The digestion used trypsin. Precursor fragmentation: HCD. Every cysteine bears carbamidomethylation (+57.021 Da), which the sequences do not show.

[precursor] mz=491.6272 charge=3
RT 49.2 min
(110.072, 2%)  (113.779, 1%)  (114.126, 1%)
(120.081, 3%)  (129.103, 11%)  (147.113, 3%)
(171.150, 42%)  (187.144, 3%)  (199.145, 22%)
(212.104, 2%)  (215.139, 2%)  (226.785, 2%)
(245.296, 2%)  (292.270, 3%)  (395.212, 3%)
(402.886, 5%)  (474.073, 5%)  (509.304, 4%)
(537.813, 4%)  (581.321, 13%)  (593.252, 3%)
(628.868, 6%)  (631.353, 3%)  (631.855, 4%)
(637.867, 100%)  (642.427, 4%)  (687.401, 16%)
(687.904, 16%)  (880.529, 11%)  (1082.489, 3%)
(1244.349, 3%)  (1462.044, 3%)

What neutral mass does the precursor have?
It comes to 1471.860 Da, via (m/z − 1.00728) × 3.

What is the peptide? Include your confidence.
* VVLSGHPFKIFTK: confident

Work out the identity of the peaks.
110.072	H immonium
120.081	F immonium
129.103	y1-H2O
147.113	y1
171.150	a2
199.145	b2
509.304	y8++
537.813	y9++
581.321	y10++
628.868	y11-H2O++
637.867	y11++
687.401	y12++
687.904	y12++ isotope
880.529	y7

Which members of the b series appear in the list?
b2.